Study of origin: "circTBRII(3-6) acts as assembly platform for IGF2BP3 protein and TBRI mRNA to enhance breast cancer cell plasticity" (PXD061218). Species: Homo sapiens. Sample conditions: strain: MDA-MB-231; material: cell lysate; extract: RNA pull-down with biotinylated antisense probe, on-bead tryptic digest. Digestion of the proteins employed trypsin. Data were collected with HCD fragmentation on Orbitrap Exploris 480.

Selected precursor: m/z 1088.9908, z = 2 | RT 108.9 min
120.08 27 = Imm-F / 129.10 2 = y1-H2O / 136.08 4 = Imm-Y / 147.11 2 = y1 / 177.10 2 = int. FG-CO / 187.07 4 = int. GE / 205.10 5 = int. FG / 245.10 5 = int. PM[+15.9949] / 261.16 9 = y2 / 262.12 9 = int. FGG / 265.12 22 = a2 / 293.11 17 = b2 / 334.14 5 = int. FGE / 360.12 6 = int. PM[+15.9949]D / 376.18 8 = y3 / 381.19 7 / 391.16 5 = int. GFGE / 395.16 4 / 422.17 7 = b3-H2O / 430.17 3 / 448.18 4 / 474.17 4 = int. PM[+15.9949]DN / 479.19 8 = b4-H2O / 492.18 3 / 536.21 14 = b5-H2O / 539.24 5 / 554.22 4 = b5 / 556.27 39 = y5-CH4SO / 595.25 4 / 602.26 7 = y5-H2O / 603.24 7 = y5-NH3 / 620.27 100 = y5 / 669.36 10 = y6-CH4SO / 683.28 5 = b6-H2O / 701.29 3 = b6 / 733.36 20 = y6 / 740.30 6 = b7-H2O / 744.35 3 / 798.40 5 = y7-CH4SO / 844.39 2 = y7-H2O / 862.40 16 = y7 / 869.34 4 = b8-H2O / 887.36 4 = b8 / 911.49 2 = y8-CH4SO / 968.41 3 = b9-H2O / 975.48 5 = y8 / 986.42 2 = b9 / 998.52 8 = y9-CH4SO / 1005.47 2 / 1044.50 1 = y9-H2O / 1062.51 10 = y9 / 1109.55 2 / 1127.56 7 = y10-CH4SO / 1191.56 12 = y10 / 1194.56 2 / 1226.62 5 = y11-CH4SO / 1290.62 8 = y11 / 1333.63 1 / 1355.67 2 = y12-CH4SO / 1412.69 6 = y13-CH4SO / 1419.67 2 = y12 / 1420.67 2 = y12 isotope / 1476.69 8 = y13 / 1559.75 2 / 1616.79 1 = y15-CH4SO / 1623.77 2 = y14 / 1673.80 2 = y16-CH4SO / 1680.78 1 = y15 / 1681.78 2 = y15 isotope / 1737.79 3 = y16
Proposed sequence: EYFGGFGEVESIELPM[+15.9949]DNK (99%)
Mods: oxidation on M16
Theoretical neutral mass: 2175.9671 Da
Precursor mass error: -0.0 ppm
Matched intensity: 92%
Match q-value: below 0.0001
Neutral mass: 2175.967 Da